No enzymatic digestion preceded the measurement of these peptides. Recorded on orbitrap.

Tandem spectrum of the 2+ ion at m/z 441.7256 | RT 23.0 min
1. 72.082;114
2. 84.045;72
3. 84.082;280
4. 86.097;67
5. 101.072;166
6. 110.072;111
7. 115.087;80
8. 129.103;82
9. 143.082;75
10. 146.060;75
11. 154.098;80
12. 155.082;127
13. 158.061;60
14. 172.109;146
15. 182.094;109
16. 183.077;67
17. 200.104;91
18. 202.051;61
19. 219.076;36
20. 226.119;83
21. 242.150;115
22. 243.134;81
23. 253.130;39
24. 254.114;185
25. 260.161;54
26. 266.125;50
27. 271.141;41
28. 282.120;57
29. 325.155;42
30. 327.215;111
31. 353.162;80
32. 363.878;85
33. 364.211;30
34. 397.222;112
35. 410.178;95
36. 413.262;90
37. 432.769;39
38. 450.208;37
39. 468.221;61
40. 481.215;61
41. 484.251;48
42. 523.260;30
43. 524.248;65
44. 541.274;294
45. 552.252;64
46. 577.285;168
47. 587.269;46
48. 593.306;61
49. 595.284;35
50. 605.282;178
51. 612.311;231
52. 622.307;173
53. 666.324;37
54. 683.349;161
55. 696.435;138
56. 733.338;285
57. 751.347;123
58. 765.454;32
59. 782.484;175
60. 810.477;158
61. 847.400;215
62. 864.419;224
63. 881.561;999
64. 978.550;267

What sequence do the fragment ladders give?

The neutral mass of the precursor (m/z 441.7256, 2+) is 881.437 Da.

The y series goes from the C-terminus, and its starting value is water plus a proton (19.018):
y2 260.161: +241.143 = possibly L/I + Q
y3 397.222: +137.061 = H
y4 484.251: +87.029 = S
y5 541.274: +57.023 = G
y6 612.311: +71.037 = A
y7 683.349: +71.038 = A
Remainder from the last y ion to MH+: 199.09 = possibly A + Q

b series, reading in from the N-terminus, initial value a proton (1.007):
b2 200.104: +199.097 = possibly A + Q
b3 271.141: +71.037 = A
b? 751.347: +480.206 = a gap, not read here
From the final b ion to the whole peptide (MH+ minus water): 113.09 = L/I

From b 751.347, y 260.161 and the neutral mass: 128.06 = Q

The steps fix {199.097}AAGSHQL, where a mass stands for residues that they leave open. L is written for L/I.

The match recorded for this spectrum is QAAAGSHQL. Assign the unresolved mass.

The gap of 199.097 is QA, calculated 199.096.
Its calculated mass is 881.436 Da, and the precursor gives 881.437.

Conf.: 99%
Assignments: 260.161 (y2), 397.222 (y3), 484.251 (y4), 541.274 (y5), 612.311 (y6), 683.349 (y7), 200.104 (b2), 271.141 (b3), 751.347 (b8), 242.150 (y2-H2O), 243.134 (y2-NH3), 523.260 (y5-H2O), 524.248 (y5-NH3), 595.284 (y6-NH3), 666.324 (y7-NH3), 182.094 (b2-H2O), 183.077 (b2-NH3), 253.130 (b3-H2O), 254.114 (b3-NH3), 325.155 (b4-NH3), 468.221 (b6-H2O), 605.282 (b7-H2O), 733.338 (b8-H2O), 101.072 (a1), 172.109 (a2), 282.120 (int. GSH), 410.178 (int. GSHQ), 84.045 (imm Q-NH3), 86.097 (imm L/I), 110.072 (imm H)